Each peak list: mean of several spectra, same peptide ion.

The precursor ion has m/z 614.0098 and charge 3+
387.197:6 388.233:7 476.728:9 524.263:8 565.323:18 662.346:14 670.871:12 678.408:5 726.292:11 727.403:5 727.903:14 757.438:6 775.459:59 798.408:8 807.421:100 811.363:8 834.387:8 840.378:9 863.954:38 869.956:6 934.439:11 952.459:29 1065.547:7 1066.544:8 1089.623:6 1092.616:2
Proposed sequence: ILC(cam)IGHGGGSLPLFLASK
Reliability: near certain
PTMs: carbamidomethylation on C3
Chemical formula: C84H138N22O22S
Share of listed intensity explained: 85%
Backbone bonds with an ion: 9 of 17
Peaks accounted for: y16++ at 807.421, y7 at 775.459, y17++ at 863.954, b10 at 952.459, y5 at 565.323, y14-NH3++ at 662.346, y14++ at 670.871, b10-H2O at 934.439, b10++ at 476.728, b11 13C at 1066.544, b11-H2O++ at 524.263, y16-H2O++ at 798.408, y7++ at 388.233, b11 at 1065.547, y11 at 1089.623, y7-H2O at 757.438, b3 at 387.197, y15++ at 727.403, y6 at 678.408

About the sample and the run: Sample origin: Zea mays. Fragmented by CID.